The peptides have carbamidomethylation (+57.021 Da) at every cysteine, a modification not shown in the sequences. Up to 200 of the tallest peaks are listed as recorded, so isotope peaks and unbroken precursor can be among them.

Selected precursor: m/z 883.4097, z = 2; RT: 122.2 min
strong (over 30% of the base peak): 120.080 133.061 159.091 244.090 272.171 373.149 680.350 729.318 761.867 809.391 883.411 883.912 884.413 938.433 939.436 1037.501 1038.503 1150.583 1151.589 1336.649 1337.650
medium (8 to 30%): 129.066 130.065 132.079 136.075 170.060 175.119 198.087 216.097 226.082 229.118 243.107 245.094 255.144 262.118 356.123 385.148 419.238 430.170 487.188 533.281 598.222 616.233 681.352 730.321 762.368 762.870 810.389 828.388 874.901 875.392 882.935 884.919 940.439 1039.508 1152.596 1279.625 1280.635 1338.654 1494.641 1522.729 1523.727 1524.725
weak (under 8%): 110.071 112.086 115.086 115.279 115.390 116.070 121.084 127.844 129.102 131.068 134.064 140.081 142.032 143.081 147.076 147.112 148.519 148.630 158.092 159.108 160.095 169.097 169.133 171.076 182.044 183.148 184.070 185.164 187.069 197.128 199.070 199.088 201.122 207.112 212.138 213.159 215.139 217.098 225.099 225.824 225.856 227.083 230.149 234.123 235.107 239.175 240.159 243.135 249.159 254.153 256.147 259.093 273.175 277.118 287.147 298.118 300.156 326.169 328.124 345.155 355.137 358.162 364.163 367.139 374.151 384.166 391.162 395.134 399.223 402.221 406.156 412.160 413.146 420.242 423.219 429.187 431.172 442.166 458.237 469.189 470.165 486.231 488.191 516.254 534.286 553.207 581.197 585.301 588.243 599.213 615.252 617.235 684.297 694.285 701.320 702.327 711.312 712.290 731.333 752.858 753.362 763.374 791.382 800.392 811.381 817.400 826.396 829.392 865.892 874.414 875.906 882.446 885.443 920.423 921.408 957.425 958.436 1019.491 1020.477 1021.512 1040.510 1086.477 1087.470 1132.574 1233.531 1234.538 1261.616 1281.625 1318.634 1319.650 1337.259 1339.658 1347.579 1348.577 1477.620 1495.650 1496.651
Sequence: N[Deamidated]QWGEIVEEFNFPR (likely, 80%); or NQ[Deamidated]WGEIVEEFNFPR (unlikely, 15%)
The peaks do not settle the modification site.
Protein match: AT-rich interactive domain-containing protein 2 (ARID2, Q68CP9)
Position in protein: 67-80
Organism: Homo sapiens
Measured neutral mass: 1764.805 Da
Explained peaks (best match):
immonium R-NH3 112.086
immonium F 120.080
immonium F+i 121.084
y1-NH3 158.092
immonium W 159.091
immonium W+i 160.095
y1 175.119
int. IV-CO 185.164
int. GE 187.069
int. VE-CO 201.122
int. IV 213.159
int. EI-CO 215.139
a2 216.097
b2-H2O 226.082
int. VE 229.118
int. FN-CO 234.123
int. EI 243.135
b2 244.090
b2+i 245.094
y2-NH3 255.144
y2-NH3+i 256.147
int. EE 259.093
int. FN 262.118
y2 272.171
y2+i 273.175
int. EF 277.118
int. GEI 300.156
int. WGE-H2O 355.137
int. VEE 358.162
int. WGE 373.149
int. WGE+i 374.151
int. EFN 391.162
int. GEIV 399.223
int. EEF 406.156
b3-H2O 412.160
b3-NH3 413.146
y3 419.238
y3+i 420.242
b3 430.170
b3+i 431.172
b4-NH3 470.165
int. WGEI 486.231
b4 487.188
b4+i 488.191
y4-NH3 516.254
y4 533.281
y4+i 534.286
a5 588.243
b5-H2O 598.222
b5-NH3 599.213
b5 616.233
b5+i 617.235
y5 680.350
y5+i 681.352
a6 701.320
a6+i 702.327
b6-H2O 711.312
b6-NH3 712.290
b6 729.318
b6+i 730.321
y12-H2O^2 752.858
y12^2 761.867
y12^2+i 762.368
y12^2+2i 762.870
y12^2+3i 763.374
y6-H2O 791.382
a7 800.392
y6 809.391
y6+i 810.389
b7 828.388
b7+i 829.392
parent-NH3^2 874.901
parent^2 883.411
parent^2+i 883.912
parent^2+2i 884.413
parent^2+3i 884.919
y7-H2O 920.423
y7-NH3 921.408
y7 938.433
y7+i 939.436
y7+2i 940.439
b8 957.425
b8+i 958.436
y8-H2O 1019.491
y8-NH3 1020.477
y8 1037.501
y8+i 1038.503
y8+2i 1039.508
y8+3i 1040.510
b9 1086.477
y9-H2O 1132.574
y9 1150.583
y9+i 1151.589
y9+2i 1152.596
b10 1233.531
b10+i 1234.538
y10-H2O 1261.616
y10 1279.625
y10+i 1280.635
y11-H2O 1318.634
y11 1336.649
y11+i 1337.650
y11+2i 1338.654
y11+3i 1339.658
b11 1347.579
b11+i 1348.577
b12-NH3 1477.620
b12 1494.641
b12+i 1495.650
b12+2i 1496.651
y12 1522.729
y12+i 1523.727
y12+2i 1524.725

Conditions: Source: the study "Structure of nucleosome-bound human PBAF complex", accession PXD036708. Sample origin: Homo sapiens. Recorded for this sample: strain: Expi293F; material: purified recombinant PBAF complex bound to acetylated nucleosome; treatment: DSS cross-linking with ADP-BeF3. For digestion, trypsin was used. The fragmentation method was HCD, and the measurements were made on Q Exactive.